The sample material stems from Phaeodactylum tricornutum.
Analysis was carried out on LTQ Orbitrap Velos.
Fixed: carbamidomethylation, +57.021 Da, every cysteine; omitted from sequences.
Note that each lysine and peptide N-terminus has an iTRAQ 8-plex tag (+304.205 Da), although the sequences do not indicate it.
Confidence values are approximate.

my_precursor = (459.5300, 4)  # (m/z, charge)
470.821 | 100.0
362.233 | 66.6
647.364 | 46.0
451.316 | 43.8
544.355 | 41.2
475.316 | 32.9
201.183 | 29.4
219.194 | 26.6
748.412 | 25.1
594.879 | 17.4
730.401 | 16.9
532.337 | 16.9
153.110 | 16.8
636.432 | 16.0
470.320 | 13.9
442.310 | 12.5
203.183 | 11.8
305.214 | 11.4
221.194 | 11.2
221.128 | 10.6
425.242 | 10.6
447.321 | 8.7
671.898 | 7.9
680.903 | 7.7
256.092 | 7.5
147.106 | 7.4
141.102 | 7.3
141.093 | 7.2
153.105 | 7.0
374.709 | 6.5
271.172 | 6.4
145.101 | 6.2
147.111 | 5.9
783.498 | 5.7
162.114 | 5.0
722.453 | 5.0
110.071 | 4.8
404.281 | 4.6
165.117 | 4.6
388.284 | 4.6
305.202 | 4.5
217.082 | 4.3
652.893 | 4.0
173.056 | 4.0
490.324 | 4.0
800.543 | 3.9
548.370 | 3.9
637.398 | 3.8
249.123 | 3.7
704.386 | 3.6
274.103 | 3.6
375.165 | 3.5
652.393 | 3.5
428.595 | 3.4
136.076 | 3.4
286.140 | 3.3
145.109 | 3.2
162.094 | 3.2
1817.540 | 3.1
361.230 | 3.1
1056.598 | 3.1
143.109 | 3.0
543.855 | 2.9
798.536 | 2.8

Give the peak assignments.
173.056 GD internal; 217.082 DT internal; 221.128 TF-CO internal; 249.123 TF internal; 256.092 GDT-H2O internal; 274.103 GDT internal; 286.140 IGD internal; 305.214 intact tag; 362.233 b1+; 442.310 y2++; 447.321 a2+; 451.316 y1+; 470.821 y3++; 475.316 b2+; 490.324 GK internal; 532.337 b3+; 544.355 y4++; 594.879 y5++; 637.398 FGK internal; 647.364 b4+; 652.393 y6++; 652.893 y6++ isotope; 671.898 y7-H2O++; 680.903 y7++; 730.401 b5-H2O+; 748.412 b5+

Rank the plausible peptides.
GIGDTFGKK
Estimated confidence: 0.99
Other candidates: nothing close

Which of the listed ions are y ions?
y1, y2, y3, y4, y5, y6 and y7.